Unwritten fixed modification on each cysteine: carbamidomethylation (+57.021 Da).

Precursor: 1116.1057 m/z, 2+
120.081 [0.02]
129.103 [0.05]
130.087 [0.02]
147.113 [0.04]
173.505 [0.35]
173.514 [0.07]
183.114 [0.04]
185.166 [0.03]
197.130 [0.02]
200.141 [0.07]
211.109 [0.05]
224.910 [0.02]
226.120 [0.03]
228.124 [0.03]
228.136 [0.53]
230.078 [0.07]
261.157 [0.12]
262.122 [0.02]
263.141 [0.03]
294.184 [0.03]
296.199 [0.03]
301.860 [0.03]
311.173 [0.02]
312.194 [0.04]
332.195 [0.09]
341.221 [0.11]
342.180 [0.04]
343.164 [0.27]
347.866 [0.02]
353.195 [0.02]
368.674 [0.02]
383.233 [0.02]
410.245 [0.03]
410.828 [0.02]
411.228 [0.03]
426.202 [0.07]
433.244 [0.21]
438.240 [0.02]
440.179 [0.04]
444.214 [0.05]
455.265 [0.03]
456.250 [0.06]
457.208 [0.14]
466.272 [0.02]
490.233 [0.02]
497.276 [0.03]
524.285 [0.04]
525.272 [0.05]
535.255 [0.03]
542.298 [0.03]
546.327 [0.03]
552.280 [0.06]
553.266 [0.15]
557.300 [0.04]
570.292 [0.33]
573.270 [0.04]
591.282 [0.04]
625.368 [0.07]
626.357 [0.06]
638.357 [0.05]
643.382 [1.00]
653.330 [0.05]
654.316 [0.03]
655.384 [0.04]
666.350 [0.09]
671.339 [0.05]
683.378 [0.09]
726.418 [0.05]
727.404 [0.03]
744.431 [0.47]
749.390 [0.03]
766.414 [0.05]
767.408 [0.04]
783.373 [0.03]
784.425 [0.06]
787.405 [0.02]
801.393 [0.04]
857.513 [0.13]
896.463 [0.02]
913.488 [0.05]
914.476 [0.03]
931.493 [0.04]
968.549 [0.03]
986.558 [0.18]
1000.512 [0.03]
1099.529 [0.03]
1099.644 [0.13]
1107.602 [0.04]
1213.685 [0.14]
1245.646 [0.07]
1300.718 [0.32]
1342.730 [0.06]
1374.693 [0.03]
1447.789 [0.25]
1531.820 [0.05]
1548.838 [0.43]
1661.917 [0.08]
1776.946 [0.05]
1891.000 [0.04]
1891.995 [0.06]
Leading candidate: ININDITFSNLEITPLTANK
Estimated confidence: 99%
Backbone bonds with an ion: 18 of 19
Protein: Alpha-agglutinin (SAG1, P20840)
Position in protein: 20-39
Observed mass: 2230.197 Da
Cleavage: one end was not made by the enzyme
Order not shown by the fragments: I1-N2
Annotated peaks:
ion	m/z
Imm-F	120.081
y1-H2O	129.103
y1-NH3	130.087
y1	147.113
a2	200.141
b2-NH3	211.109
b2	228.136
internal-ND	230.078
y2	261.157
internal-ITP-H2O	294.184
internal-ITP	312.194
y3	332.195
b3	341.221
internal-NIN	342.180
internal-IND	343.164
internal-PLTA	383.233
y4	433.244
b4-NH3	438.240
internal-NDIT	444.214
b4	455.265
internal-INDI	456.250
internal-NIND	457.208
internal-PLTAN	497.276
a5	542.298
y5	546.327
b5-H2O	552.280
b5-NH3	553.266
b5	570.292
y6-H2O	625.368
y6-NH3	626.357
y6	643.382
a6	655.384
b6-NH3	666.350
b6	683.378
y7-H2O	726.418
y7-NH3	727.404
y7	744.431
b7-H2O	766.414
b7	784.425
y8	857.513
b8-H2O	913.488
b8-NH3	914.476
b8	931.493
y9-H2O	968.549
y9	986.558
b9-H2O	1000.512
y10	1099.644
precursor-NH3(2+)	1107.602
y11	1213.685
b11	1245.646
y12	1300.718
b12	1374.693
y13	1447.789
y14-NH3	1531.820
y14	1548.838
y15	1661.917
y16	1776.946
y17	1891.000
y17+i	1891.995

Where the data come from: The sample comes from Saccharomyces cerevisiae. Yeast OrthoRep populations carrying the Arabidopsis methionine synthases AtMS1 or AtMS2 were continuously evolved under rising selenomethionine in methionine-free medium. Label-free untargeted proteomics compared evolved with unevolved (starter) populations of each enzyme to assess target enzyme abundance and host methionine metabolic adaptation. Conditions of this sample: method: nano C18 LC, Orbitrap Fusion DDA, label-free. The proteins were cleaved with trypsin. Fragmentation: HCD.